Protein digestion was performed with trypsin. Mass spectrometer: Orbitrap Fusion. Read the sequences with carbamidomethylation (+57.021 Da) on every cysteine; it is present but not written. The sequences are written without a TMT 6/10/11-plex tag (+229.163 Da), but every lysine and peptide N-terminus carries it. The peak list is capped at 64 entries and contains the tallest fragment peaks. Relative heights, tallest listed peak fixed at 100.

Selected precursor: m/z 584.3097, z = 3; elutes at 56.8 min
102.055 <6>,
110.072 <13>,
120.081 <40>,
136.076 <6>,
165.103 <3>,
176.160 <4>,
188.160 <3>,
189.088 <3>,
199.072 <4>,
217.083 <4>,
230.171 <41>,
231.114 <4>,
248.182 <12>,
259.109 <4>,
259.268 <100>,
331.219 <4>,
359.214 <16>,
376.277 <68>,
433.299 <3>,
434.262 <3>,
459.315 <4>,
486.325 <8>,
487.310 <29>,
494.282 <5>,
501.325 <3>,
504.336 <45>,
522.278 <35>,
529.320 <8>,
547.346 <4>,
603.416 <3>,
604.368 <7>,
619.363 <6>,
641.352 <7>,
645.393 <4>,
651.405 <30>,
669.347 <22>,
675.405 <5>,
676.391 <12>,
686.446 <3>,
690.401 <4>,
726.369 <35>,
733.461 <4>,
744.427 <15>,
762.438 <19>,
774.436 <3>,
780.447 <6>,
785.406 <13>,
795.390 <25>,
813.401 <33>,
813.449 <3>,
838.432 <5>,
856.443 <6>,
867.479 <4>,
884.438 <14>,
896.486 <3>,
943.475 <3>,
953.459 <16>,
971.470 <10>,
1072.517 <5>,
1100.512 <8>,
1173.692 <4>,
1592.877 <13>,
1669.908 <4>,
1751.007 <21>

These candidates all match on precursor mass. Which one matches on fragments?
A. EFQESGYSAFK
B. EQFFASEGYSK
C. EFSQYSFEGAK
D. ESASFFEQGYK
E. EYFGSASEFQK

E, namely EYFGSASEFQK.

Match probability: 0.90
Peak assignments:
y1 376.277
y2 504.336
y3 651.405
y4 780.447
y5 867.479
b1 359.214
b2 522.278
b3 669.347
b4 726.369
b5 813.401
b6 884.438
b7 971.470
b8 1100.512
y2-H2O 486.325
y2-NH3 487.310
y4-H2O 762.438
b5-H2O 795.390
b7-H2O 953.459
a1 331.219
a2 494.282
a3 641.352
a5 785.406
a6 856.443
a7 943.475
a8 1072.517
internal-SE-CO 189.088
internal-SE-H2O 199.072
internal-SE 217.083
immonium E 102.055
immonium F 120.081
immonium Y 136.076
tag ion 230.171